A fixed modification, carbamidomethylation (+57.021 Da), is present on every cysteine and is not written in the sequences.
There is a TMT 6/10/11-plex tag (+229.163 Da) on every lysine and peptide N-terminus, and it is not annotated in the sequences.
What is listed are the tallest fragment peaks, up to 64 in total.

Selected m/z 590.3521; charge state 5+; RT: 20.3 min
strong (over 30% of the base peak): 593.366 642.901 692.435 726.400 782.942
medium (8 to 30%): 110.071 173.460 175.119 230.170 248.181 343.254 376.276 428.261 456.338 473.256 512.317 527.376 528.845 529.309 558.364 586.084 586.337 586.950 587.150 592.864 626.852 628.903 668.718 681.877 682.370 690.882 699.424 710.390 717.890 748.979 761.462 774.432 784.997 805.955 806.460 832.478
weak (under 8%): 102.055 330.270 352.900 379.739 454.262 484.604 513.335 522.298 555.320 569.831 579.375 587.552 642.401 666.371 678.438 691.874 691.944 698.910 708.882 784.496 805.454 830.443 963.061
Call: IIAGDKEVVIAQNDKHTGPVR [0.99]
Elemental formula: C122[13C]12H226N33[15N]3O37 | Theoretical neutral mass: 2946.7223 Da | Mass error: +0.6 ppm | Matched intensity: 75% | Cleavages seen: 17 of 20 | Protein match: Protein transport protein Sec31A (SEC31A, O94979) | Observed mass: 2946.724 Da | Residues the ladder does not order: G4-D5, G18-V20
Annotated peaks: 102.055: E immonium, 110.071: H immonium, 175.119: y1, 230.170: cleaved tag, 343.254: b1, 428.261: y4, 456.338: b2, 484.604: y11+++, 512.317: y7++, 522.298: y12+++, 527.376: b3, 528.845: b6++, 529.309: y5, 555.320: y13+++, 569.831: y8++, 586.950: prec-NH3^5, 587.150: prec-NH3^5 isotope, 593.366: b7++, 626.852: y9++, 642.901: b8++, 666.371: y6, 681.877: y10-H2O++, 682.370: y10-NH3++, 690.882: y10++, 692.435: b9++, 699.424: b5, 717.890: y11-NH3++, 726.400: y11++, 748.979: b10++, 761.462: b15+++, 774.432: y12-NH3++, 782.942: y12++, 784.496: b11++, 784.997: b11++ isotope, 832.478: y13++, 963.061: b14++

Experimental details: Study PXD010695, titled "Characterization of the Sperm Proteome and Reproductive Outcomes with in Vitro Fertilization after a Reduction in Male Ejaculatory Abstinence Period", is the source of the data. Source organism: Homo sapiens. Recorded for this sample: material: sperm from semen; clinical group: normal. The digest was prepared with trypsin. Run on Orbitrap Fusion, fragmented with HCD.